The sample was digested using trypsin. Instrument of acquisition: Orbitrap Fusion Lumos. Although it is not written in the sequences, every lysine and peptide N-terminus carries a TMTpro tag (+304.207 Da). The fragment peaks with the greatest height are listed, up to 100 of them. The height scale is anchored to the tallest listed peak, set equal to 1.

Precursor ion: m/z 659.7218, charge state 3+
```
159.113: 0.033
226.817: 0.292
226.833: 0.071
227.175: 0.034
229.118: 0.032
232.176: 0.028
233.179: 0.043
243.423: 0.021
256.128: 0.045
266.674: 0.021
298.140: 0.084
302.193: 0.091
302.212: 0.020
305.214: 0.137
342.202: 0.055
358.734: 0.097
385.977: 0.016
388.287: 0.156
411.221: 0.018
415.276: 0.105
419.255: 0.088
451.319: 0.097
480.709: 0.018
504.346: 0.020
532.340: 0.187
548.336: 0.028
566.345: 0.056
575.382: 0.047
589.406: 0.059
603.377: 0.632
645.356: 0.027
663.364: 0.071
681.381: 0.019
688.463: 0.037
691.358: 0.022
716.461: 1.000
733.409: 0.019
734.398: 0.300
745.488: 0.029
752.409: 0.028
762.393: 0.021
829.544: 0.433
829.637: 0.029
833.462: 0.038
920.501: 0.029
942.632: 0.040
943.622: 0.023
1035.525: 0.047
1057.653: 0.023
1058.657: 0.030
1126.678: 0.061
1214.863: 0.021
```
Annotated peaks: 227.175 is int(LL) | 229.118 is int(LD) | 305.214 is whole tag | 342.202 is int(LLD) | 419.255 is b(1) | 451.319 is y(1) | 504.346 is a(2) | 532.340 is b(2) | 548.336 is y(2)-H2O | 566.345 is y(2) | 575.382 is a(3) | 603.377 is b(3) | 645.356 is y(3)-H2O | 663.364 is y(3) | 688.463 is a(4) | 716.461 is b(4) | 734.398 is y(4) | 829.544 is b(5) | 833.462 is y(5) | 920.501 is y(6) | 942.632 is b(6) | 1035.525 is y(7) | 1057.653 is b(7) | 1058.657 is b(7) iso1 | 1126.678 is b(8)-H2O
Peptide: NLALLLDSVAN(-nh3)DK
Certainty: fair